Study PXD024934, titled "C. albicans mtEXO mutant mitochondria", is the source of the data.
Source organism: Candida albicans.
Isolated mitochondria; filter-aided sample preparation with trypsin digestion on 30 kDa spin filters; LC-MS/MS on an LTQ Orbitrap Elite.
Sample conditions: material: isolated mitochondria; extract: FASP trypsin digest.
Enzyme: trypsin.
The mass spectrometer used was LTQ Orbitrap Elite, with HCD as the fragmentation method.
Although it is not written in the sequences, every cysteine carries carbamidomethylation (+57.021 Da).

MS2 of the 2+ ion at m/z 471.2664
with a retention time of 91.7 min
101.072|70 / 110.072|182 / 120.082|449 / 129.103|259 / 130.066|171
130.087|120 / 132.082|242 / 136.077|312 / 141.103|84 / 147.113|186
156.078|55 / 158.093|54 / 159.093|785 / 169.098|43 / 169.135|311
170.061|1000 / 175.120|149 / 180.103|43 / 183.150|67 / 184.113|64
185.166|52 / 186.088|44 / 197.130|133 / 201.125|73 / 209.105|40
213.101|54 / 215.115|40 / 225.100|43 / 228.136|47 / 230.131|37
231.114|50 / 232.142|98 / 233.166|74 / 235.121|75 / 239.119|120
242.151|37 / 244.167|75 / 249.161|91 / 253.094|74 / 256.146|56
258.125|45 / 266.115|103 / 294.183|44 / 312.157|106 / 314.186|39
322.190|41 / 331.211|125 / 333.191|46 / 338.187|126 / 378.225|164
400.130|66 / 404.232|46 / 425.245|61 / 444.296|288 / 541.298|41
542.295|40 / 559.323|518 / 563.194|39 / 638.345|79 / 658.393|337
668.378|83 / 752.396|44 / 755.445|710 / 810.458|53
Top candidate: WPVDLVGR (0.99)
Molecular formula: C44H68N12O11 | Monoisotopic mass: 940.5131 Da | Backbone bonds with an ion: 7 of 7 | Protein's organism: Candida albicans | Order taken from the database: none
Assignments:
- 158.093: y1-NH3
- 159.093: immonium W
- 175.120: y1
- 215.115: y2-NH3
- 232.142: y2
- 256.146: a2
- 312.157: int PVD
- 314.186: y3-NH3
- 331.211: y3
- 378.225: y7^2
- 425.245: int PVDL
- 444.296: y4
- 542.295: y5-NH3
- 559.323: y5
- 658.393: y6
- 755.445: y7